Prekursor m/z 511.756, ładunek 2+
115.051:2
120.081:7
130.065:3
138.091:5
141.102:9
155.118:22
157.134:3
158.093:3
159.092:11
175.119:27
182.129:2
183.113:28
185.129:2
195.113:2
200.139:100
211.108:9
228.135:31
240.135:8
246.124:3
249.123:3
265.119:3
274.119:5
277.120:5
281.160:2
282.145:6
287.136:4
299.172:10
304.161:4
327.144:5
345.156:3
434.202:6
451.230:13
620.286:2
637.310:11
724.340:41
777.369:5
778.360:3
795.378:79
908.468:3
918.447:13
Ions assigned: y1 +R 175.119; y2 +E 304.161; y3 +F 451.230; y4 +W 637.310; y5 +S 724.340; y6 +A 795.378; y7 +L 908.468; b2 +NL 228.135; b3 +A 299.172; y1-NH3 158.093; y2-NH3 287.136; y3-NH3 434.202; y4-NH3 620.286; y6-H2O 777.369; y6-NH3 778.360; b2-NH3 211.108; b3-H2O 281.160; b3-NH3 282.145; a2 200.139; int(LA-CO) 157.134; int(LA) 185.129; int(SW-CO) 246.124; int(FE-CO) 249.123; int(SW) 274.119; int(FE) 277.120; int(ASW-H2O) 327.144; int(ASW) 345.156; imm F 120.081; imm W 159.092
Top hit: NLASWFER
Match confidence: 99%
Modifications: none; Backbone bonds with an ion: 7 of 7; Protein match: Alpha-(1,3)-fucosyltransferase 4 (FUT4, P22083); Location: 523-530; Organism: Homo sapiens; Observed mass: 1021.497 Da; Order not shown by the fragments: none

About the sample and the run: Sample source (organism): Homo sapiens. The sample: material: colon tissue; method: LC-MS/MS, Q Exactive HF. Protease used: trypsin. Which fragmentation method? HCD.